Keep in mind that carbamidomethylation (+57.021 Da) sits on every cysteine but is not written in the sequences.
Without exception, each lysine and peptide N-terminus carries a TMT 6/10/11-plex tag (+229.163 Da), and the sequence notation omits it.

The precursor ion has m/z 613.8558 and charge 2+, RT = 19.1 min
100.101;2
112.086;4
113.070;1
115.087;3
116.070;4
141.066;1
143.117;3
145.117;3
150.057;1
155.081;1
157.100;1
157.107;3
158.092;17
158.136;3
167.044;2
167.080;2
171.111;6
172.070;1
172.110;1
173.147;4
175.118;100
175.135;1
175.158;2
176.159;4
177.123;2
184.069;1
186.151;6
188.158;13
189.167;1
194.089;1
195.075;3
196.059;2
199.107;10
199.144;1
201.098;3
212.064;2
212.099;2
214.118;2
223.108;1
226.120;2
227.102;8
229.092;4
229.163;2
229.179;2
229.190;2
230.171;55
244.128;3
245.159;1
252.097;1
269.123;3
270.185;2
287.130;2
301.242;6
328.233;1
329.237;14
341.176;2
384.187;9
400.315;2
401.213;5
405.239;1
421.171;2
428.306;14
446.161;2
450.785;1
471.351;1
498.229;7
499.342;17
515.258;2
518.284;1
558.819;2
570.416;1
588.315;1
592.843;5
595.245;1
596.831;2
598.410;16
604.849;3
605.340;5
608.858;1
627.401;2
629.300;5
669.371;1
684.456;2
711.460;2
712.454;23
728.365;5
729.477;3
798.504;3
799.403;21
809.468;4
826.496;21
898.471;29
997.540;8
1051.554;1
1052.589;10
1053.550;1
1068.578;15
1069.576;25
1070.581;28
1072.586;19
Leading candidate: VVAVNNPER 99%
Modifications: only the fixed ones
Calculated monoisotopic mass: 1225.6982 Da
Precursor error: -0.9 ppm
Matched intensity: 66%
Backbone bonds with an ion: 7 of 8
Protein match: Myosin motor domain-containing protein (HaLaN_12051, A0A699Z298)
Location: 246-254
Identified fragments:
imm. R-NH3: 112.086
VA-CO internal: 143.117
y1-H2O: 157.107
y1-NH3: 158.092
VA internal: 171.111
y1: 175.118
PE-CO internal: 199.107
NN-CO internal: 201.098
VN internal: 214.118
PE internal: 227.102
NN internal: 229.092
cleaved tag: 230.171
a1: 301.242
b1: 329.237
y3-NH3: 384.187
a2: 400.315
y3: 401.213
b2: 428.306
a3: 471.351
y4-NH3: 498.229
b3: 499.342
y4: 515.258
a4: 570.416
b4: 598.410
precursor-H2O²⁺: 604.849
precursor-NH3²⁺: 605.340
y5: 629.300
a5: 684.456
b5: 712.454
y6: 728.365
a6: 798.504
y7: 799.403
b6-NH3: 809.468
b6: 826.496
y8: 898.471
b8: 1052.589

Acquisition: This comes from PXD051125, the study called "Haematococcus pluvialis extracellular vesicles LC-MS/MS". Recorded for this sample: organism: Haematococcus pluvialis; material: extracellular vesicles from culture medium; treatment: high light (350 µmol/m2/s) and sodium acetate (45 mM) stress; extract: exosome protein extraction kit, tryptic peptides; method: TMT labelling, HPLC fractionation, LC-MS/MS. The proteins had been digested by trypsin.